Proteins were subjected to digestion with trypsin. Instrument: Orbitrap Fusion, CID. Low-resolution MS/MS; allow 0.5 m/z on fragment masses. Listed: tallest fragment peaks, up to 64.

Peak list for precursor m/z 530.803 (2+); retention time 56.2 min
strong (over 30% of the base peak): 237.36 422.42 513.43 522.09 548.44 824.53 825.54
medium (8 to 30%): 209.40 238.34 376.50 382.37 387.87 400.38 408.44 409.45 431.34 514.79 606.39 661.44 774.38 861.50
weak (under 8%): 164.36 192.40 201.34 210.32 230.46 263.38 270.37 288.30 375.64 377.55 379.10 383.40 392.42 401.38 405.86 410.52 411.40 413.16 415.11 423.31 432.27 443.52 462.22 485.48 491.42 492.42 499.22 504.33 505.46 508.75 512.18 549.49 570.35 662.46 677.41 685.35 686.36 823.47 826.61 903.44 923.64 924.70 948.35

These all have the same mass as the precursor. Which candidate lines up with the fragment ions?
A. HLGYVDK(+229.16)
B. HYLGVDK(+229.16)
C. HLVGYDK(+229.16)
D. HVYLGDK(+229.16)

Option D. Matches (b and y ions) = 8 for A, 6 for B, 7 for C and 13 for D.

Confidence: high, 99%
Assigned peaks:
- y5, 824.53
- b4, 513.43
- b2, 237.36
- y3, 548.44
- y5 iso1, 825.54
- parent-H2O²⁺, 522.09
- y4, 661.44
- a2, 209.40
- y1, 376.50
- b3-H2O, 382.37
- b3, 400.38
- y4 iso1, 662.46
- y6, 923.64
- y2, 491.42
- y3 iso1, 549.49
- b6, 685.35
- b5, 570.35
- a4, 485.48
- y1 iso1, 377.55
- b6 iso1, 686.36
- b3-H2O iso1, 383.40
- b3 iso1, 401.38
- y6 iso1, 924.70
- y2 iso1, 492.42